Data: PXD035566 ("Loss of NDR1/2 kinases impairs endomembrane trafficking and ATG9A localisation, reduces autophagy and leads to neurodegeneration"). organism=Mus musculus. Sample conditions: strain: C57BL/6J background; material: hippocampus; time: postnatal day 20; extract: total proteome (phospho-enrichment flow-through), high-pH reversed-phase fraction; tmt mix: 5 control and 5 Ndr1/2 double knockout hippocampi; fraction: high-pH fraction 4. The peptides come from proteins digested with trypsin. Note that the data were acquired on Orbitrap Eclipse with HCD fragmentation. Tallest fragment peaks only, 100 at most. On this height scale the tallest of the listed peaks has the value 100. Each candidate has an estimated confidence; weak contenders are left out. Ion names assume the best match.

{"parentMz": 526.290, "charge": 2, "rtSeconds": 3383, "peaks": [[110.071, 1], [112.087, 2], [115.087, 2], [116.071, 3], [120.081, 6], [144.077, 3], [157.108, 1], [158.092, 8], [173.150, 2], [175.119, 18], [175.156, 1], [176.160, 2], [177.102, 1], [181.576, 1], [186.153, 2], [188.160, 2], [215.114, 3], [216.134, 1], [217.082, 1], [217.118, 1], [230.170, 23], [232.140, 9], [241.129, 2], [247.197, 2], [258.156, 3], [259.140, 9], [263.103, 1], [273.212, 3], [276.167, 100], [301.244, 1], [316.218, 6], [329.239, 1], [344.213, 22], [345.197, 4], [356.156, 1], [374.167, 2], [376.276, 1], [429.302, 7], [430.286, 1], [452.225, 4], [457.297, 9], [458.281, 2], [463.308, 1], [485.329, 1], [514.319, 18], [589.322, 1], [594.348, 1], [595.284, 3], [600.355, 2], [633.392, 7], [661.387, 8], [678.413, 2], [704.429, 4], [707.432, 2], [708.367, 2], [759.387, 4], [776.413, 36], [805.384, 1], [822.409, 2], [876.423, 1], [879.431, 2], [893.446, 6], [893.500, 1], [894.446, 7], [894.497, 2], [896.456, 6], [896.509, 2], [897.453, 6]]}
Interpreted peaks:
276.167,y2
776.413,b5
230.170,intact tag
344.213,b1
175.119,y1
514.319,b3
259.140,y2-NH3
457.297,b2
661.387,b4
158.092,y1-NH3
633.392,a4
429.302,a2
316.218,a1
120.081,F immonium
759.387,b5-NH3
258.156,y2-H2O
595.284,y5
708.367,y6
374.167,y3-NH3
112.087,R-NH3 immonium
217.082,int(DT)
263.103,int(FD)
157.108,y1-H2O
Ranking:
1. (tmt)-NLGFDTR | 0.99
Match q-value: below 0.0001
Protein's organism: Mus musculus
Observed mass: 1050.565 Da
Stretches of unproven order: none